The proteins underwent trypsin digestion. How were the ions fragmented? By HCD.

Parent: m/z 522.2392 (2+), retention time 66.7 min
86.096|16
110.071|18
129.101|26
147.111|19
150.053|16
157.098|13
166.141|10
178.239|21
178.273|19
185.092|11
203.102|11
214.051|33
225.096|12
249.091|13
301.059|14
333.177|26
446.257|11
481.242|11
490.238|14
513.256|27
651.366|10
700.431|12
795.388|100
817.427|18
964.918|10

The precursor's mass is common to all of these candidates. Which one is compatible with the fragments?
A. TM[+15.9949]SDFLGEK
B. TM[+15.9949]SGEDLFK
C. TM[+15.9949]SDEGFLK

Best fit: A
Tally of matched b and y ions: 5 for A, 3 for B and 3 for C.

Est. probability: 0.98
Peak annotations: 86.096 = L/I immonium, 129.101 = y(1)-H2O, 147.111 = y(1), 185.092 = b(2)-CH4SO, 249.091 = b(2), 333.177 = y(3), 446.257 = y(4), 490.238 = p-CH4SO 2+, 795.388 = y(7)